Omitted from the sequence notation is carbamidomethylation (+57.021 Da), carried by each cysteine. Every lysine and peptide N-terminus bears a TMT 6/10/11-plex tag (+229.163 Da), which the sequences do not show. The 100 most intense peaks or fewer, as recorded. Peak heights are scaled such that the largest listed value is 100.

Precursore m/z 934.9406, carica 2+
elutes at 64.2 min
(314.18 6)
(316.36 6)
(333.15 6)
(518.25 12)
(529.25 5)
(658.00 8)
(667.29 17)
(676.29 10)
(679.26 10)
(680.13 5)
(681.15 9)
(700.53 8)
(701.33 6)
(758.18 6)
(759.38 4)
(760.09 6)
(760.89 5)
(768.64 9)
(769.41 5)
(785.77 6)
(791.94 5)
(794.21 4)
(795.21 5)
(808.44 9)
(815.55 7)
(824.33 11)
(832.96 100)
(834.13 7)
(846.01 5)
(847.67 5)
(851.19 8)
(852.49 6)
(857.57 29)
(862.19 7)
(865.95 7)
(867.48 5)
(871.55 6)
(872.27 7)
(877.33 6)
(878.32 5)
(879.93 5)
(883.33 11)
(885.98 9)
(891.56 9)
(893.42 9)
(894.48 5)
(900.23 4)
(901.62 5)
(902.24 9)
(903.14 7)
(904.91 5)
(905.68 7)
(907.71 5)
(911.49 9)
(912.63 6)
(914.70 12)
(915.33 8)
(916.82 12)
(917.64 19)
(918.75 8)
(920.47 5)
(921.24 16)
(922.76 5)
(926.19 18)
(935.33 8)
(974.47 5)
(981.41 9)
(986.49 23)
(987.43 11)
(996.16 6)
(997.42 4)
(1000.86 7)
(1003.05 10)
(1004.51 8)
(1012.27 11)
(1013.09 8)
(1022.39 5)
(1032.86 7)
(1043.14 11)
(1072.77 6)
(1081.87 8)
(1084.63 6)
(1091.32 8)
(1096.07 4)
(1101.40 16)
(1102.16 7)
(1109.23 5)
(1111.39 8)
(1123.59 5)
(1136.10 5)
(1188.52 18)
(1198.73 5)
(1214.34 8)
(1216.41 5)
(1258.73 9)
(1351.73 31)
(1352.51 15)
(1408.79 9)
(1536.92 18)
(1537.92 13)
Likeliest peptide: WINDVEDSYGQQW
Posterior probability: 99%
Competing matches: n/a
Elemental formula: C82[13C]4H118N19[15N]O27 | Monoisotopic mass: 1867.8580 Da | Bond coverage: 9 of 12 | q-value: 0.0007 | Protein: Sodium/potassium-transporting ATPase subunit alpha-1 (ATP1A1, P05023) | Species: Homo sapiens | Precursor neutral mass: 1867.867 Da | Peptide ends: one end was not made by the enzyme | Residues the ladder does not order: W1-I2, N3-D4, Q12-W13
Peaks accounted for:
1351.73	b9
857.57	b5
986.49	b6
1188.52	b8
1536.92	b11
926.19	precursor-H2O²⁺
1101.40	b7
1537.92	b11 iso1
518.25	y4
883.33	y7
987.43	b6 iso1
1012.27	y8
1408.79	b10
681.15	y5
1013.09	y8 iso1
1111.39	y9
1084.63	b7-NH3
333.15	y2
529.25	b2

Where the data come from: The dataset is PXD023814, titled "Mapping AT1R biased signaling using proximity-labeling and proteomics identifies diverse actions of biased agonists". Organism of origin: Homo sapiens. The sample: material: cells (streptavidin-enriched proximity-labeled proteins); genotype: doxycycline-inducible AT1R-APEX overexpression; extract: biotin-streptavidin enrichment; method: TMT multiplexed labeling, Orbitrap. For digestion, trypsin was used. Acquired with CID fragmentation. Low-resolution MS/MS; allow 0.5 m/z on fragment masses.